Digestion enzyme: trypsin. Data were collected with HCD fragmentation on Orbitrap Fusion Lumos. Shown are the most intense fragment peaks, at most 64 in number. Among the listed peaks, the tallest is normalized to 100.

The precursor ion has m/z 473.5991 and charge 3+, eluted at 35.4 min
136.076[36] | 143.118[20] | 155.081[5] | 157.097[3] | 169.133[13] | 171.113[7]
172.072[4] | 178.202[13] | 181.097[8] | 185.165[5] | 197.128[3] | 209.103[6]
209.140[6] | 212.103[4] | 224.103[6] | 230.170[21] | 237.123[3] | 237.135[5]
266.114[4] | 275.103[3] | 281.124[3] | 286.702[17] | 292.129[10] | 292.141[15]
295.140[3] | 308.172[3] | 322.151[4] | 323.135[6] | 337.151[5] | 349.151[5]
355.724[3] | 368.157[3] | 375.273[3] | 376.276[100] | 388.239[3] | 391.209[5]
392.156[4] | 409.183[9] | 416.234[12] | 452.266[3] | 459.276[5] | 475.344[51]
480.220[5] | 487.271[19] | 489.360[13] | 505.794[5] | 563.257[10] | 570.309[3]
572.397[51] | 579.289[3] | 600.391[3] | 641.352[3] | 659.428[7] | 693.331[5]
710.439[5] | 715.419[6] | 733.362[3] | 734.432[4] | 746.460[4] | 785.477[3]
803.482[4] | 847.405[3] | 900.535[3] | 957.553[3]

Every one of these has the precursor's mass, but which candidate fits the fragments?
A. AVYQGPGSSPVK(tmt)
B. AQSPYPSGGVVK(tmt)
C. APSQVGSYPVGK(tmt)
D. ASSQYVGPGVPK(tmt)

AVYQGPGSSPVK(tmt), option A.

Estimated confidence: high, 99%
Fragment matches: 376.276 = y1, 572.397 = y3, 475.344 = y2, 136.076 = imm. Y, 230.170 = tag ion, 143.118 = a2, 286.702 = y3(2+), 169.133 = PV-28 internal, 292.129 = YQ internal, 659.428 = y4, 171.113 = b2, 155.081 = GP internal, 349.151 = YQG internal, 212.103 = GPG internal, 746.460 = y5, 803.482 = y6, 197.128 = PV internal, 785.477 = y6-18, 957.553 = y8, 900.535 = y7